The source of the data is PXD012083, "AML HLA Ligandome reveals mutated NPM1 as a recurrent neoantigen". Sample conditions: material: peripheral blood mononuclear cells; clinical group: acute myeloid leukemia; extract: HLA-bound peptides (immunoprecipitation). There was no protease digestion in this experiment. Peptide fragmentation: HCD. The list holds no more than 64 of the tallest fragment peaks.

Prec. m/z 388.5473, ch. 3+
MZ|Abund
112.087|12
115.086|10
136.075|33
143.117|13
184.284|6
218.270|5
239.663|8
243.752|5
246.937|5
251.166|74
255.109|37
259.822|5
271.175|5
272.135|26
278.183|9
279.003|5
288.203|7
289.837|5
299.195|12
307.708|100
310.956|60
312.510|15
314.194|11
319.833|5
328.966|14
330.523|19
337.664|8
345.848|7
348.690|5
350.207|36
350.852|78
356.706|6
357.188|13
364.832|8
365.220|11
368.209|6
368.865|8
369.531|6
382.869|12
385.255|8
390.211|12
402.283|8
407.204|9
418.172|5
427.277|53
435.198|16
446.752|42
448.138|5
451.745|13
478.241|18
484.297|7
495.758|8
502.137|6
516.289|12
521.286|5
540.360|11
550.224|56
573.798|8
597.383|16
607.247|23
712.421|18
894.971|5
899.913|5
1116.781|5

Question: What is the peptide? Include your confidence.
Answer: DRYDGLRRL (prob. 0.99)

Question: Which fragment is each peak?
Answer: R-NH3 immonium at 112.087, Y immonium at 136.075, b2-NH3 at 255.109, y2-NH3 at 271.175, b2 at 272.135, y2 at 288.203, y5-NH3²⁺ at 299.195, y5²⁺ at 307.708, y8³⁺ at 350.207, y6-NH3²⁺ at 356.706, y6²⁺ at 365.220, parent-NH3³⁺ at 382.869, a3 at 407.204, b3-NH3 at 418.172, y3-NH3 at 427.277, b3 at 435.198, y7²⁺ at 446.752, y8-NH3²⁺ at 516.289, y4-NH3 at 540.360, b4 at 550.224, y5-NH3 at 597.383, b5 at 607.247